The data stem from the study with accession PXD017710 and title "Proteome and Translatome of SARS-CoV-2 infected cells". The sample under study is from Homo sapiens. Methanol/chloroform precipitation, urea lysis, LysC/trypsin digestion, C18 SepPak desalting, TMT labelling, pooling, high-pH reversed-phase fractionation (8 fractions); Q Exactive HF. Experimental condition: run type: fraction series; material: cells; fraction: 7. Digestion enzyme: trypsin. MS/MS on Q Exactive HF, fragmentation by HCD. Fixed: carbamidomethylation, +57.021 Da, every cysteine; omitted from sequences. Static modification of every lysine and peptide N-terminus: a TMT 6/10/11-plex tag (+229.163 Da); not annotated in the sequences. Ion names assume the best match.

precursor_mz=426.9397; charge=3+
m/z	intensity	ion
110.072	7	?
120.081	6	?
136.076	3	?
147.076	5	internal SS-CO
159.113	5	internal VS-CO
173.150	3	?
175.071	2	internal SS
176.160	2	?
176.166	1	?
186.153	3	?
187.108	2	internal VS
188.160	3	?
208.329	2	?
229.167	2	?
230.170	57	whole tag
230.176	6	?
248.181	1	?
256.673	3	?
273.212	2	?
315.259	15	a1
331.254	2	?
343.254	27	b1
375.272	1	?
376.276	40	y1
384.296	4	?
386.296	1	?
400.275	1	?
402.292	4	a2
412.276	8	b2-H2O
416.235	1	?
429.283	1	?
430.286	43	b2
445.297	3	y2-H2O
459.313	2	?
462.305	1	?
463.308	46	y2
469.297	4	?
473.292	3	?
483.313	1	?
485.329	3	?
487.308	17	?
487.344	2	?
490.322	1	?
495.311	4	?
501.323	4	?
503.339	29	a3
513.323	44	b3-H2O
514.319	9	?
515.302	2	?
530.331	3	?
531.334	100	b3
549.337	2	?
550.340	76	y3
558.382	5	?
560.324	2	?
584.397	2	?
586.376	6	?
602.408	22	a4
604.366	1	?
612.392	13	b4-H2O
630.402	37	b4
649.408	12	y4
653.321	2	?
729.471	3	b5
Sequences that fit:
#1 ISTVVSSK, probability 99%
Modified residues: only the fixed ones | Error: +1.0 ppm | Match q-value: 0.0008 | From protein: Signal recognition particle 14 kDa protein (SRP14, P37108) | Location: 67-74 | Neutral mass: 1277.797 Da | Residues the ladder does not order: none